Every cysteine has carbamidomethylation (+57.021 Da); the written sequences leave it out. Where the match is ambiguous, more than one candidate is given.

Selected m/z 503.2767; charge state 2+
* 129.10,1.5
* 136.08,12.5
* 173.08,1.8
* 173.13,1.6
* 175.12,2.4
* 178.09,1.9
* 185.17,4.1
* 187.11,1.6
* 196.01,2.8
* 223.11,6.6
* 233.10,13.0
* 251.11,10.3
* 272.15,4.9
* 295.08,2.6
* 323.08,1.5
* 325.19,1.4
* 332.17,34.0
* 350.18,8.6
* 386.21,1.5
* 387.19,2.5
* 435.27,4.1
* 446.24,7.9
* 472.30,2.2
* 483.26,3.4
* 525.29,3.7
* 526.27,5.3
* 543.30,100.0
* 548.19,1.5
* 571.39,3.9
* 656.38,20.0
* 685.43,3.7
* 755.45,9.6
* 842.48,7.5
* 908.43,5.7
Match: YSVIPPSSR - 99%
Modified residues: none | Taxon: Homo sapiens | Precursor neutral mass: 1004.539 Da | Order not fixed by the main ion series: P6-S8
Fragment ions:
136.08	immonium Y
175.12	y1
187.11	internal SV
223.11	a2
233.10	b2-H2O
251.11	b2
272.15	y5²⁺
332.17	b3-H2O
350.18	b3
446.24	y4
525.29	y5-H2O
526.27	y5-NH3
543.30	y5
656.38	y6
755.45	y7
842.48	y8

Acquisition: Sample origin: Homo sapiens. How were the ions fragmented? By HCD.